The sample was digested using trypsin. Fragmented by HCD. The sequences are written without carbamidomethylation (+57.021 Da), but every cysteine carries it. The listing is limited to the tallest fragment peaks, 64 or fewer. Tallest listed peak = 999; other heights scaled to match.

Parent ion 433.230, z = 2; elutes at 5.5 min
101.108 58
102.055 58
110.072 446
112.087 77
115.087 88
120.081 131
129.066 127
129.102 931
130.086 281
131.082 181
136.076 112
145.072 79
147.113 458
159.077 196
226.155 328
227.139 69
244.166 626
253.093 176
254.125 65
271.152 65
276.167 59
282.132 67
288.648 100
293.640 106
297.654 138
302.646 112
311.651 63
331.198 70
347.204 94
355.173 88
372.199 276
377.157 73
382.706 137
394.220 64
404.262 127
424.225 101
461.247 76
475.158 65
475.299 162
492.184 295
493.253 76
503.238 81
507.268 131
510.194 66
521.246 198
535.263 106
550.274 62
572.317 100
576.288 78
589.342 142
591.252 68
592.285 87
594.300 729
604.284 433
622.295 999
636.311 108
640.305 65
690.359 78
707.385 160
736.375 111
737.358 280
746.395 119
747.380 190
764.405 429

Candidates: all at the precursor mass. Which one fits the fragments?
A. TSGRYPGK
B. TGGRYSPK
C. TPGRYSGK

Answer: B (TGGRYSPK). b and y ions that find a matching peak: 3 for A, 11 for B and 3 for C.

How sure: confident, 99%
Fragment matches: 101.108 immonium K | 112.087 immonium R-NH3 | 129.102 y1-H2O | 130.086 y1-NH3 | 131.082 a2 | 136.076 immonium Y | 147.113 y1 | 159.077 b2 | 226.155 y2-H2O | 227.139 y2-NH3 | 244.166 y2 | 271.152 int GGR | 302.646 b6-H2O++ | 311.651 b6++ | 331.198 y3 | 355.173 b4-NH3 | 372.199 b4 | 382.706 y7++ | 424.225 precursor-H2O++ | 507.268 a5 | 535.263 b5 | 594.300 a6 | 604.284 b6-H2O | 622.295 b6 | 690.359 y6-NH3 | 707.385 y6 | 746.395 y7-H2O | 747.380 y7-NH3 | 764.405 y7